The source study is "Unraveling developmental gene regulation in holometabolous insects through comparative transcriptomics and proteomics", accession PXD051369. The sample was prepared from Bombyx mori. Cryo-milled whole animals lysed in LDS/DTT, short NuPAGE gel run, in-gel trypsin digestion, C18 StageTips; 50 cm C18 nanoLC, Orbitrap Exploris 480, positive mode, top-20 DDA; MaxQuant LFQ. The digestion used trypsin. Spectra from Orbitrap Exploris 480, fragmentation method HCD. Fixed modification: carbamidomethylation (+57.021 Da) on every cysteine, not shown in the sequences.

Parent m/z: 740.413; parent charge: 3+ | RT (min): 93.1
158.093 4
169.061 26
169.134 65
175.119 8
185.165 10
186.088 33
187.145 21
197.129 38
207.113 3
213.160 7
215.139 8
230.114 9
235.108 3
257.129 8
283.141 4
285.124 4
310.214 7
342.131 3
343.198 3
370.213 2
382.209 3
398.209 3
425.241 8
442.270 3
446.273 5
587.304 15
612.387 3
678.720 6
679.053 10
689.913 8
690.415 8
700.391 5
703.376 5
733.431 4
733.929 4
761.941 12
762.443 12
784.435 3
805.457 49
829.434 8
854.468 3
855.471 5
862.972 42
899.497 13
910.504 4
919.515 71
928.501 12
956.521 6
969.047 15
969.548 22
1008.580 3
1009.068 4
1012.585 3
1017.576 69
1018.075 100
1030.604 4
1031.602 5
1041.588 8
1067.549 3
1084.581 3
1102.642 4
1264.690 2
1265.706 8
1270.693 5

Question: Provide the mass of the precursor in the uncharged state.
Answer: Evaluating 3 × (m/z − 1.00728) gives 2218.217 Da.

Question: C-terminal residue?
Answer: Arginine, written R.

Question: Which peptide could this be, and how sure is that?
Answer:
1) GQPVLDSGSPIRIPVGAETLGR, probability 0.99

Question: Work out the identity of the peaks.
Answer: 175.119 y1 +R, 446.273 y4 +TLG, 703.376 y7 +GAE, 899.497 y9 +PV, 1012.585 y10 +I, 689.913 y13++ +PIR, 733.431 y14++ +S, 761.941 y15++ +G, 805.457 y16++ +S, 862.972 y17++ +D, 919.515 y18++ +L, 969.047 y19++ +V, 1017.576 y20++ +P, 678.720 y20+++, 186.088 b2 +GQ, 283.141 b3 +P, 382.209 b4 +V, 784.435 y8-H2O, 910.504 y18-H2O++, 1009.068 y20-NH3++, 169.061 b2-NH3, 700.391 b14-H2O++, 158.093 a2, 169.134 internal-PV-CO, 185.165 internal-VL-CO, 187.145 internal-TL-CO, 197.129 internal-PV, 213.160 internal-VL, 215.139 internal-TL, 310.214 internal-PVL, 425.241 internal-PVLD, 679.053 y20+++ M+1, 690.415 y13++ M+1, 733.929 y14++ M+1, 762.443 y15++ M+1, 969.548 y19++ M+1, 1018.075 y20++ M+1